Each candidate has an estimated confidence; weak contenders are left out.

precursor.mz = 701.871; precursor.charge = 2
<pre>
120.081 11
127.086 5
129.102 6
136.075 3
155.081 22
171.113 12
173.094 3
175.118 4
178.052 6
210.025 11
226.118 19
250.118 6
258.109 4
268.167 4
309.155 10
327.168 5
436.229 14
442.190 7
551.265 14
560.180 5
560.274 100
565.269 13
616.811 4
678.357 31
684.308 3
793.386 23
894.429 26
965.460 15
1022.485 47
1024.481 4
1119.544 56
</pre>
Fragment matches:
175.12,y1 +R
436.23,y4 +GGF
565.27,y5 +E
678.36,y6 +L
793.39,y7 +D
894.43,y8 +T
965.46,y9 +A
1022.49,y10 +G
1119.54,y11 +P
560.27,y11++
616.81,y12++ +L
171.11,b2 +LG
551.27,y11-H2O++
127.09,internal PG-CO
155.08,internal PG
226.12,internal PGA
268.17,internal GLP
327.17,internal PGAT
442.19,internal PGATD
120.08,Imm-F
Possible sequences:
1. LGLPGATDLEGGFR, 99%
Formula: C62H99N17O20; Theoretical neutral mass: 1401.7252 Da; Share of listed intensity explained: 87%; Cleavages seen: 10 of 13; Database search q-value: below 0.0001; Protein match: Rhodanese-like protein (RAM_08175, A0A9R0U735); Location: 100-113; Organism: Amycolatopsis mediterranei; Order not shown by the fragments: L1-G2, G11-F13

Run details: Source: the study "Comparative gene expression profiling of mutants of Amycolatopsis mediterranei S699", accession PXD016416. Species of origin: Amycolatopsis mediterranei S699. Digestion was done with trypsin. What were the spectra measured on? Q Exactive.